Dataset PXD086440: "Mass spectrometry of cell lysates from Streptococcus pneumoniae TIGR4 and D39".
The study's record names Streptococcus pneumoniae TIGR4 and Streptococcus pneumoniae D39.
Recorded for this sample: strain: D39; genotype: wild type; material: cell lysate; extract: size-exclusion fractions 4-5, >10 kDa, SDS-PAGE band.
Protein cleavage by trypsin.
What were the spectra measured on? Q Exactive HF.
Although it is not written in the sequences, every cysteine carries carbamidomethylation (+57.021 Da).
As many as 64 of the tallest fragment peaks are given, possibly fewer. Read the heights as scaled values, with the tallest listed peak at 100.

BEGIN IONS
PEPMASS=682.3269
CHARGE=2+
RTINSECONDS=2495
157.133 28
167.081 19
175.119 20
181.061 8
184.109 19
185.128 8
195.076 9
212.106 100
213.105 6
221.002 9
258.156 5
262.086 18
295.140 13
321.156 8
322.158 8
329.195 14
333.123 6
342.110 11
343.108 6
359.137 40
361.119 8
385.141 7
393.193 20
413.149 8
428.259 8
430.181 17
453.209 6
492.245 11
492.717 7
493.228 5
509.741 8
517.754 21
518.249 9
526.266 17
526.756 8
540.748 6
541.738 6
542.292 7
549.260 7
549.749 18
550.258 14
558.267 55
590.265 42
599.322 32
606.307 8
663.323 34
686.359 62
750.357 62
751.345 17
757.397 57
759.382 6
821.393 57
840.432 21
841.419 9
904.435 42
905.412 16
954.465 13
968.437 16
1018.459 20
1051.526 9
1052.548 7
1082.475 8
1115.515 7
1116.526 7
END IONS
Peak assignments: {"y1": 175.12, "y2": 322.16, "y3": 393.19, "y5": 606.31, "y6": 663.32, "y7": 750.36, "y8": 821.39, "y9": 968.44, "y10": 1082.48, "y10++": 541.74, "y11++": 590.27, "b2": 185.13, "y2-CH4SO": 258.16, "y3-CH4SO": 329.20, "y4-CH4SO": 428.26, "y6-CH4SO": 599.32, "y7-CH4SO": 686.36, "y8-CH4SO": 757.40, "y9-CH4SO": 904.44, "y10-CH4SO++": 509.74, "y11-CH4SO++": 558.27, "a2": 157.13, "internal-NM(ox)A": 333.12, "internal-PNM(ox)": 359.14}
Putative IDs: {"ALPNM(ox)ASGNVAM(ox)R": 0.99}
Modifications: oxidation on M5 and oxidation on M12
Monoisotopic mass: 1362.6384 Da
Intensity explained: 55%
Taxon: Streptococcus pneumoniae
Precursor neutral mass: 1362.639 Da
Order not shown by the fragments: A1-L2, N9-V10